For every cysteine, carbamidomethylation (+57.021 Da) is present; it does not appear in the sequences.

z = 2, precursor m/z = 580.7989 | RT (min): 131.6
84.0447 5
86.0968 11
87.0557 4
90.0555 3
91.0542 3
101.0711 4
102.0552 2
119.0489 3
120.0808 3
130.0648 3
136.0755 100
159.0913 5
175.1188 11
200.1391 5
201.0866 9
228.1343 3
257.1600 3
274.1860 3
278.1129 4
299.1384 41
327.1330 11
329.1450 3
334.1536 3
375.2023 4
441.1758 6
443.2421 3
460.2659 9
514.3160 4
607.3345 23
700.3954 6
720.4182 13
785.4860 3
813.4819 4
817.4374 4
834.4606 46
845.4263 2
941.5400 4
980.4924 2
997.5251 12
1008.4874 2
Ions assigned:
  86.0968 imm(L/I)
  87.0557 imm(N)
  120.0808 imm(F)
  136.0755 imm(Y)
  159.0913 imm(W)
  175.1188 y1
  200.1391 NI-CO internal
  228.1343 NI internal
  257.1600 y2-NH3
  274.1860 y2
  278.1129 YN internal
  299.1384 a2
  327.1330 b2
  334.1536 FW internal
  375.2023 NIF internal
  441.1758 b3
  443.2421 y3-NH3
  460.2659 y3
  607.3345 y4
  720.4182 y5
  817.4374 y6-NH3
  834.4606 y6
  980.4924 y7-NH3
  997.5251 y7
Proposed sequence: YYNIFWVR (prob. 99%)
Formula: C59H77N13O12; Calculated mass: 1159.5815 Da
Likely also present: MRILWLQEA, charge 2, m/z 580.32; its peaks: y1 90.0555, b4 514.3160, b5 700.3954, b6 813.4819, b7 941.5400

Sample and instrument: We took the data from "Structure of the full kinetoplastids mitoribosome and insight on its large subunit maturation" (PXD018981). The study covers Leishmania tarentolae and Trypanosoma cruzi cruzi. Cleaved with trypsin. Mass spectrometer used: Q Exactive.